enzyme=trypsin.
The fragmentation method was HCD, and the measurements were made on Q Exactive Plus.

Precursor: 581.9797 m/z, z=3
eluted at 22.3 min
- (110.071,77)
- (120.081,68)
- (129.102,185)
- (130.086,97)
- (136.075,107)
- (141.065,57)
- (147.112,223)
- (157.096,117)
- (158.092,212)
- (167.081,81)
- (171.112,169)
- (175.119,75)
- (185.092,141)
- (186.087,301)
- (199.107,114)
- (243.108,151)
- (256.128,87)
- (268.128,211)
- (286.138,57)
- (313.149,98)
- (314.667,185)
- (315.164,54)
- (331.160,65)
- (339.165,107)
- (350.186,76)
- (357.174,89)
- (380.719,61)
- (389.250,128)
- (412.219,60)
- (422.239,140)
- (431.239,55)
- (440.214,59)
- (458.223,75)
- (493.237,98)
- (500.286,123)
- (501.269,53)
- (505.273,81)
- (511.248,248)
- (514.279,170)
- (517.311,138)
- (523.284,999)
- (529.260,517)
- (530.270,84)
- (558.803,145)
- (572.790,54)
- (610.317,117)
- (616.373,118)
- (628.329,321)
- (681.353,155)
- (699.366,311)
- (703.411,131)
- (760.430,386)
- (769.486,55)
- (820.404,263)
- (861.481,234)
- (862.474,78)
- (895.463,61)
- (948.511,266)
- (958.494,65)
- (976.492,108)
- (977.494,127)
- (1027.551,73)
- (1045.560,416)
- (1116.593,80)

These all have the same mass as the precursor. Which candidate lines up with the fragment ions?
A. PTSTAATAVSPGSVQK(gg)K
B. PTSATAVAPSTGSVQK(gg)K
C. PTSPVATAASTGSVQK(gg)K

Choose B, PTSATAVAPSTGSVQK(gg)K. Looking at matched b and y ions, we get 11 for A, 21 for B and 12 for C.

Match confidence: very high, 99%
Marked peaks:
| m/z | ion |
|---|---|
| 147.11 | y(1) +K |
| 389.25 | y(2) +K(gg) |
| 517.31 | y(3) +Q |
| 616.37 | y(4) +V |
| 703.41 | y(5) +S |
| 760.43 | y(6) +G |
| 380.72 | y(6)(2+) |
| 861.48 | y(7) +T |
| 431.24 | y(7)(2+) |
| 948.51 | y(8) +S |
| 1045.56 | y(9) +P |
| 523.28 | y(9)(2+) |
| 1116.59 | y(10) +A |
| 558.80 | y(10)(2+) |
| 199.11 | b(2) +PT |
| 286.14 | b(3) +S |
| 357.17 | b(4) +A |
| 458.22 | b(5) +T |
| 529.26 | b(6) +A |
| 628.33 | b(7) +V |
| 699.37 | b(8) +A |
| 129.10 | y(1)-H2O |
| 130.09 | y(1)-NH3 |
| 500.29 | y(3)-NH3 |
| 422.24 | y(7)-H2O(2+) |
| 1027.55 | y(9)-H2O |
| 514.28 | y(9)-H2O(2+) |
| 268.13 | b(3)-H2O |
| 339.17 | b(4)-H2O |
| 440.21 | b(5)-H2O |
| 511.25 | b(6)-H2O |
| 610.32 | b(7)-H2O |
| 681.35 | b(8)-H2O |
| 171.11 | a(2) |
| 501.27 | a(6) |
| 157.10 | internal PS-CO |
| 167.08 | internal PS-H2O |
| 185.09 | internal PS |
| 256.13 | internal APS |
| 315.16 | internal SVQ |
| 331.16 | internal SATA |